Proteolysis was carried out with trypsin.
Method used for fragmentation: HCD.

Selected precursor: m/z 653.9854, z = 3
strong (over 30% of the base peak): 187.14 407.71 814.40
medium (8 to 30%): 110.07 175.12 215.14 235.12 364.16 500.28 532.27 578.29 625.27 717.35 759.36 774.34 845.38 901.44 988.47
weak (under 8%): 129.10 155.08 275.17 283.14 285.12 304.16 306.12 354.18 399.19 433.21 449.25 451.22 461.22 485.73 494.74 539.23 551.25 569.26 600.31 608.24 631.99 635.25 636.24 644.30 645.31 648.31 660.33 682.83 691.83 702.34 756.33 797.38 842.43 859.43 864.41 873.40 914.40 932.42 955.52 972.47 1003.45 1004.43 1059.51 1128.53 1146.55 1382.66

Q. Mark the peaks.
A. 175.12 -> y1, 304.16 -> y2, 433.21 -> y3, 532.27 -> y4, 660.33 -> y5, 717.35 -> y6, 814.40 -> y7, 407.71 -> y7(2+), 901.44 -> y8, 451.22 -> y8(2+), 972.47 -> y9, 1382.66 -> y13, 691.83 -> y13(2+), 873.40 -> y16(2+), 215.14 -> b2, 449.25 -> b4, 578.29 -> b5, 859.43 -> b8, 988.47 -> b9, 494.74 -> b9(2+), 1059.51 -> b10, 1146.55 -> b11, 797.38 -> y7-NH3, 399.19 -> y7-NH3(2+), 682.83 -> y13-H2O(2+), 864.41 -> y16-H2O(2+), 485.73 -> b9-H2O(2+), 1128.53 -> b11-H2O, 187.14 -> a2, 648.31 -> prec-NH3(3+), 155.08 -> PG internal, 235.12 -> PH internal, 283.14 -> PGQ internal, 364.16 -> PHE internal, 569.26 -> PPSEAS internal, 110.07 -> imm(H)

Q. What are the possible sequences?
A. TLPHEPPSEASPGQVEER - almost certain, 99%

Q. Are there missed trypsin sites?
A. No missed sites.